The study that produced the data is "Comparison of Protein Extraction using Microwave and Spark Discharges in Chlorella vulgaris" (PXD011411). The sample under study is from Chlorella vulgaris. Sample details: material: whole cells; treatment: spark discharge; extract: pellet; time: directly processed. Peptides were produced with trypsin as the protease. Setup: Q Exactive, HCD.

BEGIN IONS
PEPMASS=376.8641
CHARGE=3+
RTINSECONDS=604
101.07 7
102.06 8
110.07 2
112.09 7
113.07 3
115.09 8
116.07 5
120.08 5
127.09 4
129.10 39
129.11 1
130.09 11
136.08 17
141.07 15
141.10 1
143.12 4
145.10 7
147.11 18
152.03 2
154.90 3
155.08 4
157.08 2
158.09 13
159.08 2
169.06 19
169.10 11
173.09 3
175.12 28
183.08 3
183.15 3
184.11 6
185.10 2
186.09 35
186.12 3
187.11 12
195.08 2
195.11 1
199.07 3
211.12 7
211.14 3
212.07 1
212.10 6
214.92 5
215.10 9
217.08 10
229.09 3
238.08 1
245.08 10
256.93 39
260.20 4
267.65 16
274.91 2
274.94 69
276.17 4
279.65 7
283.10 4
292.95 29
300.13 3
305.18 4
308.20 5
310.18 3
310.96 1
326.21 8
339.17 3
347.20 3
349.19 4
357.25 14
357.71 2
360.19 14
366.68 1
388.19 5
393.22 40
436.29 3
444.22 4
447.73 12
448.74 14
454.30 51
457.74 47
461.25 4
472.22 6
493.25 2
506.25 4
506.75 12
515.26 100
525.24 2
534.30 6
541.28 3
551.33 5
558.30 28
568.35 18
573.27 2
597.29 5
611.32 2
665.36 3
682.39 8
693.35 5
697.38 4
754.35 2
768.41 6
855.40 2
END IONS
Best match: VDEARPNATR
Confidence: high, 99%
Modifications: none; Chemical formula: C45H77N17O17; Bonds covered: 9 of 9; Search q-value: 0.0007; Protein match: Antifreeze protein (hiC12, Q9SLP7); Organism: Chlorella vulgaris; Precursor neutral mass: 1127.570 Da; Order not fixed by the main ion series: none
What each peak is:
102.06	E immonium
112.09	R-NH3 immonium
129.11	R immonium
158.09	y1-NH3
175.12	y1
187.11	a2
215.10	b2
276.17	y2
279.65	y5++
347.20	y3
349.19	y6-NH3++
357.71	y6++
393.22	y7++
444.22	y4-NH3
448.74	y8-H2O++
457.74	y8++
461.25	y4
472.22	internal-DEAR
506.75	y9-NH3++
515.26	y9++
541.28	y5-NH3
558.30	y5
697.38	y6-NH3
768.41	y7-NH3
Another precursor seems to contribute: ANNPPLK, charge 2, m/z 377.22; its peaks: y1 147.11, b2 186.09, y2 260.20, b3 300.13, y3 357.25, y4 454.30, y5 568.35, y6 682.39